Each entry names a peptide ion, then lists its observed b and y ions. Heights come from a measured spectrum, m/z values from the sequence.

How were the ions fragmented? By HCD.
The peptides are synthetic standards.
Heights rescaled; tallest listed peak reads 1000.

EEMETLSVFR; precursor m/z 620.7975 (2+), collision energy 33
- 722.420, 1000 "y6"
- 508.288, 739 "y4"
- 982.503, 716 "y8"
- 851.462, 627 "y7"
- 621.372, 585 "y5"
- 175.119, 382 "y1"
- 259.092, 361 "b2"
- 322.187, 201 "y2"
- 421.256, 151 "y3"
- 390.133, 35 "b3"

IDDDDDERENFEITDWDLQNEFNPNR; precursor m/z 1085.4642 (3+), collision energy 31
- 386.215, 1000 "y3"
- 890.411, 498 "y7"
- 647.326, 363 "y5"
- 1493.566, 271 "b12"
- 609.231, 269 "b10++"
- 500.258, 260 "y4"
- 776.369, 248 "y6"
- 1018.470, 241 "y8"
- 747.287, 210 "b12++"
- 1131.554, 203 "y9"
- 229.118, 195 "b2"
- 1246.581, 171 "y10"
- 175.119, 124 "y1"
- 1019.469, 110 "y16++"
- 689.226, 86 "b6"
- 1364.524, 79 "b11"
- 459.172, 78 "b4"
- 1217.455, 76 "b10"
- 1432.660, 64 "y11"
- 854.353, 51 "b14++"
- 911.866, 47 "b15++"
- 344.145, 47 "b3"
- 974.370, 43 "b8"
- 1304.533, 39 "b21++"
- 1648.735, 35 "y13"
- 716.834, 34 "y11++"
- 1103.412, 28 "b9"
- 1707.698, 26 "b14"
- 566.281, 20 "y9++"
- 1182.991, 20 "b19++"
- 289.162, 17 "y2"
- 1606.650, 16 "b13"
- 1822.725, 9 "b15"

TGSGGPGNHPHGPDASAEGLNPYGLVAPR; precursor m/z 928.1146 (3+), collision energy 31
- 872.499, 1000 "y8"
- 986.542, 453 "y9"
- 612.383, 278 "y6"
- 955.922, 274 "b21++"
- 842.359, 254 "b19++"
- 813.848, 241 "b18++"
- 1156.647, 228 "y11"
- 898.901, 228 "b20++"
- 175.119, 224 "y1"
- 343.209, 202 "y3"
- 272.172, 199 "y2"
- 749.327, 159 "b17++"
- 713.808, 150 "b16++"
- 634.774, 144 "b14++"
- 1285.690, 121 "y12"
- 436.753, 106 "y8++"
- 765.327, 98 "b9"
- 999.439, 90 "b11"
- 815.415, 89 "y16++"
- 775.446, 86 "y7"
- 670.292, 84 "b15++"
- 442.277, 80 "y4"
- 528.734, 64 "b12++"
- 628.269, 60 "b8"
- 493.775, 59 "y9++"
- 1099.626, 56 "y10"
- 159.076, 50 "b2"
- 1268.540, 50 "b14"
- 1356.727, 49 "y13"
- 360.151, 43 "b5"
- 960.982, 43 "y19++"
- 892.452, 41 "y18++"
- 1269.118, 38 "y26++"
- 514.226, 35 "b7"
- 1497.646, 32 "b17"
- 1009.508, 29 "y20++"
- 246.108, 25 "b3"
- 643.349, 22 "y12++"
- 1629.823, 21 "y16"
- 1910.838, 19 "b21"
- 1426.609, 15 "b16"
- 678.867, 13 "y13++"
- 1626.689, 12 "b18"
- 1163.570, 11 "y23++"
- 1078.038, 11 "y21++"
- 1171.033, 11 "b25++"
- 457.204, 10 "b6"
- 1783.897, 9 "y18"
- 1212.096, 8 "y24++"
- 1339.577, 8 "b15"
- 1056.461, 7 "b12"
- 1443.759, 5 "y14"

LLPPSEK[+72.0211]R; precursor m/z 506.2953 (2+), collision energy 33
- 393.211, 1000 "y6++"
- 688.362, 515 "y5"
- 785.415, 367 "y6"
- 344.685, 316 "y5++"
- 591.310, 104 "y4"
- 175.119, 88 "y1"
- 375.235, 68 "y2"
- 227.175, 52 "b2"
- 504.278, 13 "y3"
- 296.158, 2 "y4++"

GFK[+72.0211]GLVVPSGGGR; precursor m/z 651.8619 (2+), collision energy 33
- 898.510, 1000 "y10"
- 530.268, 902 "y6"
- 728.405, 674 "y8"
- 629.337, 530 "y7"
- 405.213, 242 "b3"
- 841.489, 195 "y9"
- 575.319, 94 "b5"
- 1098.627, 93 "y11"
- 462.235, 89 "b4"
- 433.215, 84 "y5"
- 205.097, 63 "b2"
- 175.119, 54 "y1"
- 674.387, 44 "b6"
- 346.183, 23 "y4"
- 289.162, 18 "y3"

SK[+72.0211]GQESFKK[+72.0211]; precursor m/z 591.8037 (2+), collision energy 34
- 895.452, 1000 "y7"
- 288.155, 269 "b2"
- 347.229, 260 "y2"
- 581.329, 173 "y4"
- 710.372, 154 "y5"
- 345.177, 100 "b3"
- 494.297, 91 "y3"
- 838.430, 70 "y6"
- 548.288, 53 "y8++"
- 473.235, 19 "b4"
- 602.278, 14 "b5"
- 1095.568, 10 "y8"
- 219.134, 6 "y1"
- 836.378, 6 "b7"
- 689.310, 4 "b6"
- 964.473, 4 "b8"
- 291.168, 2 "y4++"

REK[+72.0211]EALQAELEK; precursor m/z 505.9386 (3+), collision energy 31
- 686.347, 1000 "b5"
- 147.113, 934 "y1"
- 615.310, 777 "b4"
- 589.319, 447 "y5"
- 717.378, 429 "y6"
- 276.155, 347 "y2"
- 343.677, 279 "b5++"
- 799.431, 279 "b6"
- 308.158, 210 "b4++"
- 389.239, 210 "y3"
- 359.193, 187 "y6++"
- 518.282, 167 "y4"
- 486.267, 160 "b3"
- 830.462, 150 "y7"
- 243.637, 114 "b3++"
- 415.735, 63 "y7++"
- 927.489, 38 "b7"
- 901.499, 30 "y8"
- 1127.569, 25 "b9"
- 499.767, 20 "b8++"
- 620.830, 12 "b10++"
- 615.832, 5 "y10++"

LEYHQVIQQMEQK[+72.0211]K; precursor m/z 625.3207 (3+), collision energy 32
- 770.383, 1000 "b6"
- 147.113, 941 "y1"
- 735.371, 793 "y5"
- 604.330, 547 "y4"
- 671.315, 525 "b5"
- 347.229, 524 "y2"
- 883.467, 443 "b7"
- 863.429, 384 "y6"
- 243.134, 374 "b2"
- 475.287, 289 "y3"
- 385.695, 262 "b6++"
- 991.488, 188 "y7"
- 864.425, 154 "b13++"
- 1139.584, 135 "b9"
- 1011.526, 73 "b8"
- 543.256, 71 "b4"
- 734.882, 61 "y11++"
- 1203.640, 48 "y9"
- 1331.699, 37 "y10"
- 302.669, 26 "y4++"